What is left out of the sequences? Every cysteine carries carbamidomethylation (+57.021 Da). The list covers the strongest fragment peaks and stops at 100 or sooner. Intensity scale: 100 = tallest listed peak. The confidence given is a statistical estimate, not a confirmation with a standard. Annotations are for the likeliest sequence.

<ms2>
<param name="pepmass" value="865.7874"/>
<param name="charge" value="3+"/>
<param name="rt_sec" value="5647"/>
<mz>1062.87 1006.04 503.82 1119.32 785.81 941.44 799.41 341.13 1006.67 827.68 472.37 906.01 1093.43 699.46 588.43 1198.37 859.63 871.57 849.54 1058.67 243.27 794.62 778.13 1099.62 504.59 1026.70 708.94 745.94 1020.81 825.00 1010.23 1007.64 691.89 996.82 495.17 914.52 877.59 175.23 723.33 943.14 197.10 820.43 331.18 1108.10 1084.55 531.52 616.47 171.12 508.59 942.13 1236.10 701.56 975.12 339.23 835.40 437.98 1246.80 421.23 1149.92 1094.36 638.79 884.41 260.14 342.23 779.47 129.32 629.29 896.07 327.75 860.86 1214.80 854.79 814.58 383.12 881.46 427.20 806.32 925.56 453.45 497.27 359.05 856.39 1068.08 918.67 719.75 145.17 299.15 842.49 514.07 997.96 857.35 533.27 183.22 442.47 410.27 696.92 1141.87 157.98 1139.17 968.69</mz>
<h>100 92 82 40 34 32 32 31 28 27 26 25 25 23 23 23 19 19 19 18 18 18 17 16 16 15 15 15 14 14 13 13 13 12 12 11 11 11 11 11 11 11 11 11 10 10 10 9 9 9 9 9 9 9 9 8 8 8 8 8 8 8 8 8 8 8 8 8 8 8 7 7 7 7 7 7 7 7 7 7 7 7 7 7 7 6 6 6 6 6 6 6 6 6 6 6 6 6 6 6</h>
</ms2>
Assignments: 145.17 [a2], 175.23 [y1], 260.14 [b3], 341.13 [b4-H2O or y3-H2O], 472.37 [b5], 503.82 [y8 2+], 514.07 [b10 2+], 699.46 [y11 2+], 785.81 [y13 2+], 827.68 [y22 3+], 842.49 [y7-NH3], 849.54 [y14 2+], 859.63 [y7], 906.01 [y15 2+], 941.44 [y16 2+], 1006.04 [y17 2+], 1006.67 [y8], 1007.64 [y8 M+1], 1026.70 [b10], 1062.87 [y18 2+], 1119.32 [y19 2+ or b20 2+]
Plausible peptides:
1. DGSVLLEALKGDLYDFRTENIAR (99%)
Modified residues: none
Error: +2.4 ppm
Share of listed intensity explained: 44%
Measured neutral mass: 2594.340 Da
Order not fixed by the main ion series: G2-S3, V4-L5, G11-D12, L13-D15, R17-A22

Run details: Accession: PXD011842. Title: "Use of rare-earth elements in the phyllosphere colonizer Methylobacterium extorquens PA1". Taxonomy: Methylorubrum extorquens PA1. Protease: trypsin. Setup: Orbitrap Fusion, HCD. The fragment scans are low resolution (about ±0.5 m/z).